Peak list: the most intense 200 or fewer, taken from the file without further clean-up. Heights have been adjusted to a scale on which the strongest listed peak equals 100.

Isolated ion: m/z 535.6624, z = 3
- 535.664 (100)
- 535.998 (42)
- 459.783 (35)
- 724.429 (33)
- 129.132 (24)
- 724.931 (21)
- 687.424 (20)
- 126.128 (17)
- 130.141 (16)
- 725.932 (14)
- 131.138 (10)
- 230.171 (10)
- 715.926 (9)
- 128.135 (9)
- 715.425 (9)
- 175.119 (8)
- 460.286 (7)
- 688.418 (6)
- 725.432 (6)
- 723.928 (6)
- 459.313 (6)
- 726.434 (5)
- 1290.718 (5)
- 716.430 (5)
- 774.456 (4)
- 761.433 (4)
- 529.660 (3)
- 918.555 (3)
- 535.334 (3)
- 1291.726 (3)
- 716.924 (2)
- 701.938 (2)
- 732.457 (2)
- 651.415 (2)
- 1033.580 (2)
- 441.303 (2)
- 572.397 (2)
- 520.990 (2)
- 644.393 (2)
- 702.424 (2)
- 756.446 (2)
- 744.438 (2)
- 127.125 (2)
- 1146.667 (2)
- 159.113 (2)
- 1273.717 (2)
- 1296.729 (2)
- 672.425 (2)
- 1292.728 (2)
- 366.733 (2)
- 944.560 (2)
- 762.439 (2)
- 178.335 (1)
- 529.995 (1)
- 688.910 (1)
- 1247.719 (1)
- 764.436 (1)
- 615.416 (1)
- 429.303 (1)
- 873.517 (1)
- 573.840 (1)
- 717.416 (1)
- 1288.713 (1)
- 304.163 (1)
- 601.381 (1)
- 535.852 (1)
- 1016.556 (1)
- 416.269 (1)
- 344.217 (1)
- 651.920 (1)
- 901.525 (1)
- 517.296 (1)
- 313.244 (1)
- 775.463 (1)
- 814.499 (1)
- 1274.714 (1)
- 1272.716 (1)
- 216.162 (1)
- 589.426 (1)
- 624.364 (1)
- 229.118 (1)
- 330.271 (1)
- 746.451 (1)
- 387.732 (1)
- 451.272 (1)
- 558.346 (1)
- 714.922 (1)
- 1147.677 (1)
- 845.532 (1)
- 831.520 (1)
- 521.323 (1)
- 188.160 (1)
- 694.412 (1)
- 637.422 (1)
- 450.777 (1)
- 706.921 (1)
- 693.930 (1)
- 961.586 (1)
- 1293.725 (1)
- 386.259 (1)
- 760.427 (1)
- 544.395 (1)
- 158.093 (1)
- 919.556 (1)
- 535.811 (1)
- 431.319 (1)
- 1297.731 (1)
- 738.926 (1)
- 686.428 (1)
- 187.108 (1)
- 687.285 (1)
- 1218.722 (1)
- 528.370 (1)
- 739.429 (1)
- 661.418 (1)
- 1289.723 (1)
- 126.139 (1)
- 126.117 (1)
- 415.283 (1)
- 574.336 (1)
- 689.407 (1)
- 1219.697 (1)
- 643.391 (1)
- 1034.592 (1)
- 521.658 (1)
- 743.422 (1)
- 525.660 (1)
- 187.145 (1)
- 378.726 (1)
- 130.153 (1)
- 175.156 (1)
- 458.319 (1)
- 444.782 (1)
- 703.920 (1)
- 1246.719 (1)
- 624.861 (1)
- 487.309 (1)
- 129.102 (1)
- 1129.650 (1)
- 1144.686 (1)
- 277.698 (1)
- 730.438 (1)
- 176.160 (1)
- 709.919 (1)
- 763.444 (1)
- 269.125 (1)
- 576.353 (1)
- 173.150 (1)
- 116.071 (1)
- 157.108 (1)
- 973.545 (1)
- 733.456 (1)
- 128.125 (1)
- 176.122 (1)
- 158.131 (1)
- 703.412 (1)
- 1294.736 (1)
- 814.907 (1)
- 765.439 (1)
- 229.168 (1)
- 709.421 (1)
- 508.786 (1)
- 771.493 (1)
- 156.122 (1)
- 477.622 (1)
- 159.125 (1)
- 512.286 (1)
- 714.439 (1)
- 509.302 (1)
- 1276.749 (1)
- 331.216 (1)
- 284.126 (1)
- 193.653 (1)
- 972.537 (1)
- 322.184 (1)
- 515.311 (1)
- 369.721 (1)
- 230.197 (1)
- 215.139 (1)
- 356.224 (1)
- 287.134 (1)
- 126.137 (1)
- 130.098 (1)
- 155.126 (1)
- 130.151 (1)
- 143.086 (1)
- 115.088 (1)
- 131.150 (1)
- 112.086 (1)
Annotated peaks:
175.119  y1
304.163  y2
661.418  y3
331.216  y3^2+
732.457  y4
366.733  y4^2+
831.520  y5
416.269  y5^2+
918.555  y6
459.783  y6^2+
1033.580  y7
517.296  y7^2+
1146.667  y8
573.840  y8^2+
1247.719  y9
624.364  y9^2+
459.313  b2
572.397  b3
687.424  b4
344.217  b4^2+
774.456  b5
387.732  b5^2+
873.517  b6
944.560  b7
651.415  b8^2+
715.926  b9^2+
157.108  y1-H2O
158.093  y1-NH3
287.134  y2-NH3
644.393  y3-NH3
714.439  y4-H2O
715.425  y4-NH3
814.499  y5-NH3
901.525  y6-NH3
450.777  y6-H2O^2+
451.272  y6-NH3^2+
1016.556  y7-NH3
508.786  y7-NH3^2+
1129.650  y8-NH3
441.303  b2-H2O
277.698  b3-H2O^2+
756.446  b5-H2O
378.726  b5-H2O^2+
706.921  b9-H2O^2+
330.271  a1
431.319  a2
544.395  a3
845.532  a6
529.660  p-H2O^3+
535.664  p^3+
159.113  internal SV-CO
187.108  internal SV
187.145  internal TL-CO
215.139  internal TL
229.118  internal LD
429.303  internal AK[+229.1629]
487.309  internal K[+229.1629]E
528.370  internal VAK[+229.1629]
558.346  internal AK[+229.1629]E
112.086  immonium R-NH3
230.171  cleaved tag
126.117  reporter
126.128  reporter
126.137  reporter
127.125  reporter
128.125  reporter
128.135  reporter
129.132  reporter
130.141  reporter
131.138  reporter
131.150  reporter
176.122  y1 M+1
460.286  y6^2+ M+1
529.995  p-H2O^3+ M+1
535.998  p^3+ M+1
574.336  y8^2+ M+1
624.861  y9^2+ M+1
651.920  b8^2+ M+1
716.430  b9^2+ M+1
733.456  y4 M+1
775.463  b5 M+1
919.556  y6 M+1
1034.592  y7 M+1
1147.677  y8 M+1
Proposed peptide: [+229.1629]-KTLDSVAK[+229.1629]ER (weak, 55%); else K[+229.1629]TLDSVAK[+229.1629]ER (weak, 45%)
The peaks do not settle the modification site.
From protein: Prelamin-A/C (LMNA, P02545)
Measured neutral mass: 1603.965 Da

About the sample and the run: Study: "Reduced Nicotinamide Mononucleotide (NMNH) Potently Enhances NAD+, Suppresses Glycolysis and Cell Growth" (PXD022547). Organism: Homo sapiens. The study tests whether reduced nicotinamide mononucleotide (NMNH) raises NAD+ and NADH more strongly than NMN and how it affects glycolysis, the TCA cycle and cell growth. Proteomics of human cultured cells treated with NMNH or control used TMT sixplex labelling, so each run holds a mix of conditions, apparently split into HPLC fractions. Experimental condition: material: cultured cells. Digest: trypsin. The instrument was Orbitrap Fusion Lumos, and the fragmentation method was HCD.